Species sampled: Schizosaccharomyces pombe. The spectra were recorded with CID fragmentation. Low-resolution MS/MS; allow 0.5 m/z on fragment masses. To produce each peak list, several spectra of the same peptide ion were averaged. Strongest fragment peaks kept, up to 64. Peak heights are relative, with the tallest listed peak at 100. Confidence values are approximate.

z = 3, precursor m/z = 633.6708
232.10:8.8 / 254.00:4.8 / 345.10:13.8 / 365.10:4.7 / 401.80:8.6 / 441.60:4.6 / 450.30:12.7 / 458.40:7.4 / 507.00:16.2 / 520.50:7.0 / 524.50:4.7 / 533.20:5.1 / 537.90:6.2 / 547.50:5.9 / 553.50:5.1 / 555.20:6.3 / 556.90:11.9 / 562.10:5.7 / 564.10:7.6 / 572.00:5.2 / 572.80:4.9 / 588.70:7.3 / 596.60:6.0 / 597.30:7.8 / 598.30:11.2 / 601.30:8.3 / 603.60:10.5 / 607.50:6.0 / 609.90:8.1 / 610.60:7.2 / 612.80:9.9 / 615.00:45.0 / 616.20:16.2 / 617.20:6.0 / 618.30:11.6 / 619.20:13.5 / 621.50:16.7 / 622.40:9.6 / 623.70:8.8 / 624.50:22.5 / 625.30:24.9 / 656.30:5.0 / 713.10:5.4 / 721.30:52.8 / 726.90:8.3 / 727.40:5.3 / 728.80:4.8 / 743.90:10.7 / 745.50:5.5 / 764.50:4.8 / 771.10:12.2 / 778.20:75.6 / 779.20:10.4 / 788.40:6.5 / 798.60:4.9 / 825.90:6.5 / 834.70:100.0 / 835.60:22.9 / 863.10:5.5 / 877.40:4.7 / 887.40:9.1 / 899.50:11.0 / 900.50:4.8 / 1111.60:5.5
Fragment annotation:
ion	m/z
y15 2+	834.70
y14 2+	778.20
y13 2+	721.30
y9 2+	507.00
b3	345.10
y8 2+	450.30
b5	618.30
y8	899.50
y11 2+	612.80
b8	887.40
b2	232.10
y7 2+	401.80
b4	458.40
b7	788.40
y10	1111.60
y8 M+1	900.50
Ranked matches:
- AC[+57.0215]LIC[+57.0215]GIVLPHSVFANK [0.99]
Modified residues: carbamidomethylation on C2 and carbamidomethylation on C5; Formula: C85H139N23O22S2; Bond coverage: 9 of 16; Residues whose order the peaks leave open: A1-C2, H11-K17